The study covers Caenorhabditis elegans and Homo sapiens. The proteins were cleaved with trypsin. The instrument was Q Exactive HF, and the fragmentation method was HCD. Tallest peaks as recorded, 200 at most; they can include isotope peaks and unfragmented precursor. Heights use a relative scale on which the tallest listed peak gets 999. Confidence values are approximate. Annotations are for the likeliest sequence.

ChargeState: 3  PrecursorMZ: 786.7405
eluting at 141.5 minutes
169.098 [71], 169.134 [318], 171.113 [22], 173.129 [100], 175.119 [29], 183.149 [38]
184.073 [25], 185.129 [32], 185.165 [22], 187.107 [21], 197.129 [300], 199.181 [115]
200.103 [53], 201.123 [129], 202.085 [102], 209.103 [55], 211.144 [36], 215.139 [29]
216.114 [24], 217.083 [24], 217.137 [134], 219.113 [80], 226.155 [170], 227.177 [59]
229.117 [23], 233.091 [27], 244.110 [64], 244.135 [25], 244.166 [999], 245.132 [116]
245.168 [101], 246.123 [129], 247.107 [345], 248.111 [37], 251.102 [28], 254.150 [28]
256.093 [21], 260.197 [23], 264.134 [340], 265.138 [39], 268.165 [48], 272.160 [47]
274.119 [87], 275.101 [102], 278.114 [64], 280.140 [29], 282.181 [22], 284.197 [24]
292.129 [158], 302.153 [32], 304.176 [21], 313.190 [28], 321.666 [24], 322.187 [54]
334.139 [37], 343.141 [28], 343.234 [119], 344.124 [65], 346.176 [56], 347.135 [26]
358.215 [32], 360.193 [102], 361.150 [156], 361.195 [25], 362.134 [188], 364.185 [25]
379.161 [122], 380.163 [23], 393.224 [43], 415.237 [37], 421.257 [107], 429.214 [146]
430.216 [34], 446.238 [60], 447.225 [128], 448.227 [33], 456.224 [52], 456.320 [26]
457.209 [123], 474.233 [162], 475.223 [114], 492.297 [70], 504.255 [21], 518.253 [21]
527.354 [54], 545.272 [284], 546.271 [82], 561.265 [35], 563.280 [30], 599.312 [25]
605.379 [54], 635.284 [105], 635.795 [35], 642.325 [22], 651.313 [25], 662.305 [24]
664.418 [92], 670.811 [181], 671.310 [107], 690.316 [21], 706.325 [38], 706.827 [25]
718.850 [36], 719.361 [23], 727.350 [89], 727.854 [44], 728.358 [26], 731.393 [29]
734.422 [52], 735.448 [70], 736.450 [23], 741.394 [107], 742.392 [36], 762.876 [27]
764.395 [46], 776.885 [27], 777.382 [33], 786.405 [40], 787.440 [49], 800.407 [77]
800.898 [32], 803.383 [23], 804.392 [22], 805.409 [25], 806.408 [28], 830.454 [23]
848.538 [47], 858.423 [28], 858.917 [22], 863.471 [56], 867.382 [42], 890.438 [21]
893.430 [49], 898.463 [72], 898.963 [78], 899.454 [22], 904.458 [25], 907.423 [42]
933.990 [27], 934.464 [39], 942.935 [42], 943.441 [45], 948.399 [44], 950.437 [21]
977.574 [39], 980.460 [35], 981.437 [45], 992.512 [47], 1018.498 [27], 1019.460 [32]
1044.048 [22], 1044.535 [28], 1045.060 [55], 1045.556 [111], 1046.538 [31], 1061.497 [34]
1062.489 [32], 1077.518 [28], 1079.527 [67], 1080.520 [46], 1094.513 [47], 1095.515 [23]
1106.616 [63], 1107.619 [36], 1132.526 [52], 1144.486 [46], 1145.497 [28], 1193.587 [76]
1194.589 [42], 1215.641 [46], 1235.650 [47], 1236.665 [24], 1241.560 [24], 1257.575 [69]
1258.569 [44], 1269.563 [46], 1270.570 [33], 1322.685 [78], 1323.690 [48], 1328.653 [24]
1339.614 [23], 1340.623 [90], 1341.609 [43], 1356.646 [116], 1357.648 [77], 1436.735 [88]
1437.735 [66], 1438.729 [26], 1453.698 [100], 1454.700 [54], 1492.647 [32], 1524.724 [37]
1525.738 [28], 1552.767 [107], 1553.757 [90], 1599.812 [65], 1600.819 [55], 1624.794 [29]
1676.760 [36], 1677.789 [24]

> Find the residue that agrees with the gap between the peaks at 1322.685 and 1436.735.
With a residue mass of 114.043, asparagine (N) matches the gap of 114.050.

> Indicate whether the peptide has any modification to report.
None.

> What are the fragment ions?
* 244.166 = y2
* 343.234 = y3
* 456.320 = y4
* 527.354 = y5
* 664.418 = y6
* 735.448 = y7
* 848.538 = y8
* 977.574 = y9
* 1106.616 = y10
* 1235.650 = y11
* 1322.685 = y12
* 1436.735 = y13
* 1599.812 = y14
* 800.407 = y14²⁺
* 898.463 = y16²⁺
* 933.990 = y17²⁺
* 292.129 = b2
* 379.161 = b3
* 563.280 = b5
* 226.155 = y2-H2O
* 274.119 = b2-H2O
* 275.101 = b2-NH3
* 361.150 = b3-H2O
* 362.134 = b3-NH3
* 474.233 = b4-H2O
* 475.223 = b4-NH3
* 545.272 = b5-H2O
* 642.325 = b6-H2O
* 741.394 = b7-H2O
* 904.458 = b8-H2O
* 1018.498 = b9-H2O
* 1492.647 = b13-H2O
* 1676.760 = b15-H2O
* 1677.789 = b15-NH3
* 907.423 = b16-H2O²⁺
* 942.935 = b17-H2O²⁺
* 264.134 = a2
* 254.150 = int. SLA-H2O
* 268.165 = int. APV
* 272.160 = int. SLA
* 280.140 = int. AHA
* 282.181 = int. LAP
* 284.197 = int. ALV
* 322.187 = int. LAH
* 346.176 = int. YSL-H2O
* 360.193 = int. PVY
* 364.185 = int. YSL
* 393.224 = int. LAHA
* 421.257 = int. HALV
* 561.265 = int. PVYNS
* 245.168 = y2 isotope
* 265.138 = a2 isotope
* 361.195 = int. PVY isotope
* 380.163 = b3 isotope
* 546.271 = b5-H2O isotope
* 736.450 = y7 isotope
* 742.392 = b7-H2O isotope
* 898.963 = y16²⁺ isotope
* 943.441 = b17-H2O²⁺ isotope
* 1107.619 = y10 isotope
* 1323.690 = y12 isotope
* 1437.735 = y13 isotope
* 1438.729 = y13 2nd isotope
* 1600.819 = y14 isotope

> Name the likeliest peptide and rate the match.
QYSLAPVYNSEEELAHALVPK
Estimated confidence: 0.99

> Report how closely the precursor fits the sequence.
m/z (calc) = 786.7374; error = +4.0 ppm.

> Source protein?
Probable glycylpeptide N-tetradecanoyltransferase (nmt-1, P46548, Caenorhabditis elegans), residues 312 to 332.

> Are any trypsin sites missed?
Missed sites: 0.